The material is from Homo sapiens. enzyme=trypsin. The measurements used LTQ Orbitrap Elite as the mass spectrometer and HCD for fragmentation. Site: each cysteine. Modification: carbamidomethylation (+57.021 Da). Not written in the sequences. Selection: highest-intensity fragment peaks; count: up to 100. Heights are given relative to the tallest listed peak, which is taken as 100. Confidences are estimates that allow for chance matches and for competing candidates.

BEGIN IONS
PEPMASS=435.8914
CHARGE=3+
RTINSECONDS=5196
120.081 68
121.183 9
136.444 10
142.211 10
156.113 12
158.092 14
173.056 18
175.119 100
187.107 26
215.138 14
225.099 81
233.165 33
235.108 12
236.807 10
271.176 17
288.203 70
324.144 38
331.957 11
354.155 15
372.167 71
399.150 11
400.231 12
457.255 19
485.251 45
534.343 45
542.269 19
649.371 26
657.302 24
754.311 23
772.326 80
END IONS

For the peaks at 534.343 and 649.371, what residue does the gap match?
Gap: 115.028 | Match: aspartate (D) | Residue mass: 115.027

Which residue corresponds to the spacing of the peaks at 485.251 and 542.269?
A residue mass of 57.021, that of glycine (G), matches the observed gap of 57.018.

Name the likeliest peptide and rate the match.
HSFLGDDVFLR, 99%

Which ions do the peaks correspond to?
175.119 y1, 288.203 y2, 534.343 y4, 649.371 y5, 225.099 b2, 372.167 b3, 485.251 b4, 542.269 b5, 657.302 b6, 772.326 b7, 158.092 y1-NH3, 271.176 y2-NH3, 354.155 b3-H2O, 754.311 b7-H2O, 457.255 a4, 173.056 int(GD), 235.108 int(SF), 120.081 imm. F

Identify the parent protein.
Glycogen phosphorylase, liver form (PYGL, P06737), residues 523 to 533.